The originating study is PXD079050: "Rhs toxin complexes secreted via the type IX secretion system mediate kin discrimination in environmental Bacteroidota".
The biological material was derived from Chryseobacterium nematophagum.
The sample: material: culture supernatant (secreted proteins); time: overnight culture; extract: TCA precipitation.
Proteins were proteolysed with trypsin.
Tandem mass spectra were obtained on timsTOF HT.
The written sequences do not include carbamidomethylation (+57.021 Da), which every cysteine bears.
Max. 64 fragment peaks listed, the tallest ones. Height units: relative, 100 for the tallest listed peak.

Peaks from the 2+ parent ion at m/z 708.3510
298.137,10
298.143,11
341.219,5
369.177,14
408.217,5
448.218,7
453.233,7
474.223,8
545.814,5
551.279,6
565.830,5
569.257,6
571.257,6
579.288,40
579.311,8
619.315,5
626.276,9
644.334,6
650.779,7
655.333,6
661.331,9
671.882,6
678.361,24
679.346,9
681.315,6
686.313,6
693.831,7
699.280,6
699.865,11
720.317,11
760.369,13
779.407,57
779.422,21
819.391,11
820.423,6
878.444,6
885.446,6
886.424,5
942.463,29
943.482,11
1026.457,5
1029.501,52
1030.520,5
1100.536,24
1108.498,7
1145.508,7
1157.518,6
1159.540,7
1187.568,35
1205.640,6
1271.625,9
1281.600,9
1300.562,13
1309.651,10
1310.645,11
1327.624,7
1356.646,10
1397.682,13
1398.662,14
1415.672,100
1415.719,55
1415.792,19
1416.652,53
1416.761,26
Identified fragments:
408.217 → y3 +FNK
579.288 → y5 +GN
678.361 → y6 +V
779.407 → y7 +T
942.463 → y8 +Y
1029.501 → y9 +S
1100.536 → y10 +A
1187.568 → y11 +S
474.223 → b5
661.331 → y6-NH3
298.137 → b3-H2O
369.177 → b4-H2O
720.317 → b7-H2O
819.391 → b8-H2O
1415.672 → precursor
Rank 1: DLSASYTVGNFNK
How sure: 99%
Also possible: none in contention
Modified residues: none | Elemental formula: C62H94N16O22 | Intensity explained: 46% | Bonds covered: 8 of 12 | Protein match: SusF/SusE family outer membrane protein (D1632_09155, A0A3M7LAJ1) | Taxon: Chryseobacterium nematophagum | Residues the ladder does not order: D1-L2, G9-N10, F11-K13